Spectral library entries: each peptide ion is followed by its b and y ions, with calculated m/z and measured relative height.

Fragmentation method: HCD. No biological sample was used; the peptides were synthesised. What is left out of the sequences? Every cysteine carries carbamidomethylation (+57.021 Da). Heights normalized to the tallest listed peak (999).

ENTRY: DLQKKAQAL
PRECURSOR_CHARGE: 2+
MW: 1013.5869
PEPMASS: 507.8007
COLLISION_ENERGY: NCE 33
mz & Rel. Int. & label \\
132.1019 & 470 & y1 \\
203.1390 & 609 & y2 \\
229.1183 & 749 & b2 \\
329.7159 & 10 & y6²⁺ \\
331.1976 & 70 & y3 \\
342.7056 & 60 & b6²⁺ \\
357.1768 & 240 & b3 \\
393.7452 & 400 & y7²⁺ \\
402.2347 & 40 & y4 \\
406.7349 & 90 & b7²⁺ \\
442.2534 & 210 & b8²⁺ \\
450.2873 & 689 & y8²⁺ \\
530.3297 & 539 & y5 \\
613.3668 & 120 & b5 \\
658.4246 & 999 & y6 \\
684.4039 & 250 & b6 \\
786.4832 & 450 & y7 \\
812.4625 & 220 & b7 \\
883.4996 & 70 & b8 \\

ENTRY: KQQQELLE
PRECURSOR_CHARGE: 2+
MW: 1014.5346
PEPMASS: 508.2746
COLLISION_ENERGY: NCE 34
mz & Rel. Int. & label \\
148.0604 & 999 & y1 \\
257.1608 & 30 & b2 \\
261.1445 & 330 & y2 \\
321.6639 & 130 & b5²⁺ \\
513.2780 & 60 & b4 \\
642.3206 & 230 & b5 \\
755.4046 & 230 & b6 \\
868.4887 & 50 & b7 \\

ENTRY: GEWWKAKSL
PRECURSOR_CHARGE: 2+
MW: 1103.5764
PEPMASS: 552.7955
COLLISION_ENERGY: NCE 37
mz & Rel. Int. & label \\
132.1019 & 440 & y1 \\
187.0713 & 400 & b2 \\
219.1339 & 679 & y2 \\
347.2289 & 559 & y3 \\
366.7238 & 70 & y6²⁺ \\
373.1506 & 609 & b3 \\
418.2660 & 470 & y4 \\
459.7634 & 160 & y7²⁺ \\
487.2481 & 30 & b8²⁺ \\
546.3610 & 999 & y5 \\
559.2300 & 100 & b4 \\
732.4403 & 709 & y6 \\
758.3621 & 220 & b6 \\
886.4570 & 60 & b7 \\
918.5196 & 160 & y7 \\

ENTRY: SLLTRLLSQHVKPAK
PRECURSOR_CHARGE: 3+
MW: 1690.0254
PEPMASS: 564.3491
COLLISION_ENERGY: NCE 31
mz & Rel. Int. & label \\
147.1128 & 280 & y1 \\
201.1234 & 400 & b2 \\
218.1499 & 60 & y2 \\
286.1818 & 20 & b5²⁺ \\
314.2074 & 30 & b3 \\
315.2027 & 410 & y3 \\
340.2161 & 200 & y6²⁺ \\
342.7238 & 20 & b6²⁺ \\
404.2454 & 20 & y7²⁺ \\
443.2976 & 220 & y4 \\
447.7614 & 50 & y8²⁺ \\
542.3661 & 190 & y5 \\
560.8455 & 20 & y10²⁺ \\
571.3562 & 80 & b5 \\
575.3406 & 340 & b10²⁺ \\
624.8748 & 200 & b11²⁺ \\
638.8961 & 20 & y11²⁺ \\
679.4250 & 180 & y6 \\
684.4403 & 110 & b6 \\
688.9222 & 210 & b12²⁺ \\
689.4199 & 460 & y12²⁺ \\
737.4487 & 280 & b13²⁺ \\
745.9619 & 999 & y13²⁺ \\
772.9672 & 310 & b14²⁺ \\
797.5244 & 100 & b7 \\
802.5040 & 40 & y14²⁺ \\
807.4835 & 30 & y7 \\
884.5564 & 90 & b8 \\
894.5156 & 80 & y8 \\
1012.6149 & 300 & b9 \\
1149.6738 & 30 & b10 \\
1248.7423 & 40 & b11 \\